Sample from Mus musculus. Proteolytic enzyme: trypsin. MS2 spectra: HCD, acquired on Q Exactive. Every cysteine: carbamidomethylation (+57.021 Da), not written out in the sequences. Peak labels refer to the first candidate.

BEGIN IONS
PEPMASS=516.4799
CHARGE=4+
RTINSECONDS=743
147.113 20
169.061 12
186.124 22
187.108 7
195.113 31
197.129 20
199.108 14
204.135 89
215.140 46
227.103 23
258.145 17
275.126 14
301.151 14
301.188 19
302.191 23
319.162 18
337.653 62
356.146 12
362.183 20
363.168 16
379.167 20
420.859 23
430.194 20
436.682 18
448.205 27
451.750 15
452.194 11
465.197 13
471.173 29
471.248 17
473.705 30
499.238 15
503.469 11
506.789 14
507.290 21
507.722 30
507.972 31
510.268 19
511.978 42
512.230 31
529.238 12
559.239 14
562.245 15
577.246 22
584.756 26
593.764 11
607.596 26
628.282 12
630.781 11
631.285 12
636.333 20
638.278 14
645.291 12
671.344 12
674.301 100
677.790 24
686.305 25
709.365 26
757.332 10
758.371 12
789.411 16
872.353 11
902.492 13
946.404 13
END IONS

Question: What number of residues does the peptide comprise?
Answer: Its length is 18 residues.

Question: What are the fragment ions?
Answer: 147.113 = y1 +K | 204.135 = y2 +G | 319.162 = y3 +D | 448.205 = y4 +E | 577.246 = y5 +E | 674.301 = y6 +P | 337.653 = y6^2+ | 430.194 = y8^2+ +GQ | 607.596 = y16^3+ | 645.291 = y17^3+ +I | 186.124 = y2-H2O | 187.108 = y2-NH3 | 301.151 = y3-H2O | 559.239 = y5-H2O | 362.183 = b3-H2O | 499.238 = b4-H2O | 628.282 = b5-H2O | 757.332 = b6-H2O | 379.167 = b6-H2O^2+ | 872.353 = b7-H2O | 436.682 = b7-H2O^2+ | 465.197 = b8-H2O^2+ | 529.238 = b9-H2O^2+ | 593.764 = b10-H2O^2+ | 686.305 = b12-H2O^2+ | 215.140 = a2 | 511.978 = parent-H2O^4+ | 512.230 = parent-NH3^4+ | 199.108 = int. PE-CO | 227.103 = int. PE | 258.145 = int. KE | 275.126 = int. HH | 356.146 = int. PEE | 471.173 = int. PEED

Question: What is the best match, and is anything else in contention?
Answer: EIHHEEDGKEGQPEEDGK (99%)

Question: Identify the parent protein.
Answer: High mobility group nucleosome-binding domain-containing protein 5 (Hmgn5, Q9JL35), residues 273 to 290.

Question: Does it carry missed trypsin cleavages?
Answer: Total missed: 1 (after K9).